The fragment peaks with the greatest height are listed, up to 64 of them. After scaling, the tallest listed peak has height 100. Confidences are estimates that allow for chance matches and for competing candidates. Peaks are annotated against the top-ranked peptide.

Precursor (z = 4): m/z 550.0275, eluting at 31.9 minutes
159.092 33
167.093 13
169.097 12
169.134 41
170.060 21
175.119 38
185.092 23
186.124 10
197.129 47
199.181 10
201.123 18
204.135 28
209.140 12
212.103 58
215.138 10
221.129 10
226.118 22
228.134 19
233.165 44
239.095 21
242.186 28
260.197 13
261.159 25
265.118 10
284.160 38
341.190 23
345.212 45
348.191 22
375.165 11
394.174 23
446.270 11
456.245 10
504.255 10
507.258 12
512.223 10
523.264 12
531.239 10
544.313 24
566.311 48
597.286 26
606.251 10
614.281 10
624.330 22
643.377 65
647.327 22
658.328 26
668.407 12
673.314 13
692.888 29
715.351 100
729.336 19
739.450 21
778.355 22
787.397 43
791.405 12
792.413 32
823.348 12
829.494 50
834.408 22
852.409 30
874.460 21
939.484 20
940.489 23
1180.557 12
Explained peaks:
mz,ion
233.165,a2
261.159,b2
284.160,internal SPV
341.190,y2
348.191,b3
375.165,internal PNY
504.255,y3
512.223,internal HPNY
544.313,b5
643.377,b6
715.351,y5
729.336,y11(2+)
852.409,y6
1180.557,y9
Sequence: FLSPVVPNYDNVHPNYH[Carbamidomethyl]K (low); or FLSPVVPNYDNVHPNYHK[Carbamidomethyl] (very low)
The fragments leave the site open.

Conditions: Sample source (organism): Homo sapiens. Sample conditions: strain: HEK293T; material: cells; treatment: paclitaxel (mitotic arrest); time: mitosis; medium: DMEM with 10% fetal bovine serum; extract: anti-FLAG immunoprecipitation, in-gel digest. The proteins were cleaved with trypsin. Recorded with HCD fragmentation (instrument: Q Exactive HF).